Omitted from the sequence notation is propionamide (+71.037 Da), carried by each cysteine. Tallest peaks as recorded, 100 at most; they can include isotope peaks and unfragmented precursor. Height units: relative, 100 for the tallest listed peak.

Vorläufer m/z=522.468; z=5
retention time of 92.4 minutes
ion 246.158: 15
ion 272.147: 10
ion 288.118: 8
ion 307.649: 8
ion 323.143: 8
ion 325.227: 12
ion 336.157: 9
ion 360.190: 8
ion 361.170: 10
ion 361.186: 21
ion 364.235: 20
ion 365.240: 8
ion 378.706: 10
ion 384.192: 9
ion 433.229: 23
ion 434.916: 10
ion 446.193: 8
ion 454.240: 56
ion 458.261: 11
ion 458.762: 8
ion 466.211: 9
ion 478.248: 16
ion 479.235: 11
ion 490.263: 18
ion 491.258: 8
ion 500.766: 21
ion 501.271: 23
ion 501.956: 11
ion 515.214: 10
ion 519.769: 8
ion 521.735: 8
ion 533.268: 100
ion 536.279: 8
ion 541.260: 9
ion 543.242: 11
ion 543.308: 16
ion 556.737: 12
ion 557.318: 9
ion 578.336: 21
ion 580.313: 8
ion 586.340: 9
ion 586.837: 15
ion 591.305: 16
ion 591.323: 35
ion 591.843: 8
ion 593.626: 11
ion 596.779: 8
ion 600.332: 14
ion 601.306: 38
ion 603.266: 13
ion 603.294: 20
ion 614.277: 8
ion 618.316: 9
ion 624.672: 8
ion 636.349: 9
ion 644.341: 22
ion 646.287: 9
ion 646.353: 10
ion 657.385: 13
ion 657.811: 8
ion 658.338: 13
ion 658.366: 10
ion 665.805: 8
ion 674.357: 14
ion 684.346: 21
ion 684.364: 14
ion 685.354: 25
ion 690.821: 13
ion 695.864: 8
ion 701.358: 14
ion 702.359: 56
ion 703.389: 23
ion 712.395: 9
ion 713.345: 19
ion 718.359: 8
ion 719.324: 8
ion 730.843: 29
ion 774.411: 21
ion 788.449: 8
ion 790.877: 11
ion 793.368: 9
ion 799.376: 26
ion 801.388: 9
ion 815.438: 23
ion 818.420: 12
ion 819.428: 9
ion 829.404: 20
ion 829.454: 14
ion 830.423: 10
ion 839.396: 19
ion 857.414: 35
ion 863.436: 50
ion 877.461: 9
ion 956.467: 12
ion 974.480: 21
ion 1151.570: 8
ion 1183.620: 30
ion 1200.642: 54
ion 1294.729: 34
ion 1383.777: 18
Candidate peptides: {"ARPEFTLPVHFYGHVEHTSQGAK": "secure"}
Mods: none | Chemical formula: C119H174N34O33 | Monoisotopic mass: 2607.2983 Da | From protein: Glycogen phosphorylase, muscle form (PYGM, P11217)
Fragment annotation: b(6) 702.36, b(4) 454.24, b(5) 601.31, y(8) 857.41, y(13)^2 730.84, y(14)^2 799.38, internal PEFTLP 685.35, b(7) 815.44, b(6)-18 684.35, y(8)-18 839.40, y(5) 490.26, y(6) 591.31, a(6) 674.36, b(14)-17^2 818.42, y(9) 956.47, y(14)-17^2 790.88, y(11)^3 384.19

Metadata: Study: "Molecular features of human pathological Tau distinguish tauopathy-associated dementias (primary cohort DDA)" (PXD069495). The sample derives from Homo sapiens. Conditions of this sample: material: cerebral cortex; clinical group: Alzheimer disease; extract: sarkosyl-insoluble fraction. The proteins had been digested by trypsin. These spectra were measured on timsTOF Pro.